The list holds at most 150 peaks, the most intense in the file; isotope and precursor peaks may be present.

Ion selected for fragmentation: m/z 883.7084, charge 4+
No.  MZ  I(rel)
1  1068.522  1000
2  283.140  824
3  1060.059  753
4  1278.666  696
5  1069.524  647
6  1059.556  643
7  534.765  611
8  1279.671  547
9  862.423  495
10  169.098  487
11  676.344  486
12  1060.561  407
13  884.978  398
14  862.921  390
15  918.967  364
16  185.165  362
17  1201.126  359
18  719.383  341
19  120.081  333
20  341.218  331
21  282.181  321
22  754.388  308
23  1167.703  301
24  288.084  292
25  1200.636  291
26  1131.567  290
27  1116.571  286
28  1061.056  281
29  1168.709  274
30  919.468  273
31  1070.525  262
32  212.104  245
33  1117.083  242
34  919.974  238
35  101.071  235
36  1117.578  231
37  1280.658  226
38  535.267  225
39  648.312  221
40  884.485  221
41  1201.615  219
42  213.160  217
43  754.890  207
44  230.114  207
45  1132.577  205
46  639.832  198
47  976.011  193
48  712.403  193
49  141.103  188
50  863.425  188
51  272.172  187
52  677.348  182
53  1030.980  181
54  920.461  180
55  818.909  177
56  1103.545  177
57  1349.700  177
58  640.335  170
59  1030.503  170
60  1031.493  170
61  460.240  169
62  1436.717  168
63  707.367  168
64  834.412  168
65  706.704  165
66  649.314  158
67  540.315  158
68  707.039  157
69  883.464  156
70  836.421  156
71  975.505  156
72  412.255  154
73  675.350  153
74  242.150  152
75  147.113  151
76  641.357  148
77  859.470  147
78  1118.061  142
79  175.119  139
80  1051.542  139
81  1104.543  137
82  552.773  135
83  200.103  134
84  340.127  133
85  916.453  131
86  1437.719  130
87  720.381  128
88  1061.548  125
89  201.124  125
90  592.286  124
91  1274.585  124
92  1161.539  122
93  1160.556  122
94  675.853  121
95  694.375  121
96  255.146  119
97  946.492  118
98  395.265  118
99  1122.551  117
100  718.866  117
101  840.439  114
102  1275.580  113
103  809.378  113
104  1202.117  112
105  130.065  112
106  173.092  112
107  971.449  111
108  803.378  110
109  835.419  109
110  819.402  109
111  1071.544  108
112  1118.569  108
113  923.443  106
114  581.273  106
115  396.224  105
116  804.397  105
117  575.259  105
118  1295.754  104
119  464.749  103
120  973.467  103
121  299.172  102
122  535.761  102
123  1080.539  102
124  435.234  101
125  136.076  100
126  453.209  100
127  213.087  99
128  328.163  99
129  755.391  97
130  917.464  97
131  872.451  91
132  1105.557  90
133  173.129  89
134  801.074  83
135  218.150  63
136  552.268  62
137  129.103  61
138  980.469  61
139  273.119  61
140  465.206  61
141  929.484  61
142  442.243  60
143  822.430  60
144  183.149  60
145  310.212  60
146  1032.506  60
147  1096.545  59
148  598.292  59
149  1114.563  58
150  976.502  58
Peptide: VIQAQTAFSANPANPAILSEASAPIPHDGNLYPR at M+1 90%
Theoretical neutral mass: 3529.7954 Da | Cleavages seen: 25 of 33 | Species: Homo sapiens | Observed mass: 3530.804 Da (M+1 peak) | Residues the ladder does not order: V1-I2, A10-N11, P12-A13, P15-A16, P24-I25, P26-H27, G29-L31
Peak labels: [(101.071, "Imm-Q"), (120.081, "Imm-F"), (136.076, "Imm-Y"), (141.103, "int PA-CO"), (169.098, "int PA"), (173.092, "int TA"), (173.129, "int LS-CO"), (175.119, "y1"), (185.165, "a2"), (200.103, "int QA"), (201.124, "int LS"), (212.104, "int NP"), (213.160, "b2"), (230.114, "int QT"), (242.150, "int IQ"), (255.146, "y2-NH3"), (272.172, "y2"), (273.119, "int SAN"), (282.181, "int PAI"), (283.140, "int ANP"), (328.163, "int QAQ"), (341.218, "b3"), (395.265, "int PAIL"), (396.224, "int NPAI"), (412.255, "b4"), (435.234, "y3"), (534.765, "y9 2+"), (535.267, "y9 2+ isotope"), (540.315, "b5"), (639.832, "y11 2+"), (640.335, "y11 2+ isotope"), (641.357, "b6"), (675.350, "y12 2+"), (675.853, "y12 2+ isotope"), (706.704, "y20 3+"), (707.039, "y20 3+ isotope"), (707.367, "y20 3+ 2nd isotope"), (712.403, "b7"), (718.866, "y13 2+"), (719.383, "y6"), (720.381, "y6 isotope"), (754.388, "y14 2+"), (754.890, "y14 2+ isotope"), (755.391, "y14 2+ 2nd isotope"), (818.909, "y15 2+"), (834.412, "y7"), (835.419, "y7 isotope"), (859.470, "b8"), (862.423, "y16 2+"), (862.921, "y16 2+ isotope"), (863.425, "y16 2+ 2nd isotope"), (918.967, "y17 2+"), (919.468, "y17 2+ isotope"), (919.974, "y17 2+ 2nd isotope"), (929.484, "b9-NH3"), (946.492, "b9"), (975.505, "y18 2+"), (976.011, "y18 2+ isotope"), (1059.556, "y20 2+"), (1060.059, "y20 2+ isotope"), (1060.561, "y20 2+ 2nd isotope"), (1061.056, "y20 2+ 3rd isotope"), (1068.522, "y9"), (1069.524, "y9 isotope"), (1070.525, "y9 2nd isotope"), (1114.563, "b11-NH3"), (1116.571, "y21 2+"), (1131.567, "b11"), (1132.577, "b11 isotope"), (1200.636, "y23 2+"), (1278.666, "y11"), (1279.671, "y11 isotope"), (1349.700, "y12"), (1436.717, "y13"), (1437.719, "y13 isotope")]

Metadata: The sample originates from Homo sapiens. Recorded for this sample: material: cell line; strain: IOSE7675. The enzyme used for digestion was trypsin. Fragmentation: HCD.